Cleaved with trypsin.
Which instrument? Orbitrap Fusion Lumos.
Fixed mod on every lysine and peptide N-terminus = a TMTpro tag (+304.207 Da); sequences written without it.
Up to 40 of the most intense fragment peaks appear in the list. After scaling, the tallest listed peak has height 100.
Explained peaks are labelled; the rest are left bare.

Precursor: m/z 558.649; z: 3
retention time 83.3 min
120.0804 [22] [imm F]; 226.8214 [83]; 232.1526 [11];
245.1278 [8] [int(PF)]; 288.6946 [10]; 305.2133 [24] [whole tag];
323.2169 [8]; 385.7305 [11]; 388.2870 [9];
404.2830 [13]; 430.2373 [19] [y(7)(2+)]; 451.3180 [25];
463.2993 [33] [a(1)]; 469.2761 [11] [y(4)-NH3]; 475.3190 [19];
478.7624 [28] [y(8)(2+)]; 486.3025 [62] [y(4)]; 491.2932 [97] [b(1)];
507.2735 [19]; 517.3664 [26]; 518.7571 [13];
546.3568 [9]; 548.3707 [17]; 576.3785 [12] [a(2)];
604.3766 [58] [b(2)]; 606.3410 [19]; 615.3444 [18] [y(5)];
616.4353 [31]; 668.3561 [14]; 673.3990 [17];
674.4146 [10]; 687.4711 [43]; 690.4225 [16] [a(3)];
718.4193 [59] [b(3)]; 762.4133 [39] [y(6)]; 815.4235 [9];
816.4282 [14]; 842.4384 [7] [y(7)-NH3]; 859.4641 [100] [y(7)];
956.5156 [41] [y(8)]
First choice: WINPPFEPTIR
Confidence in the match: very strong
Alternatives: -
Modified residues: only the fixed ones | Formula: C74[13C]7H121N17[15N]2O19 | Measured neutral mass: 1672.925 Da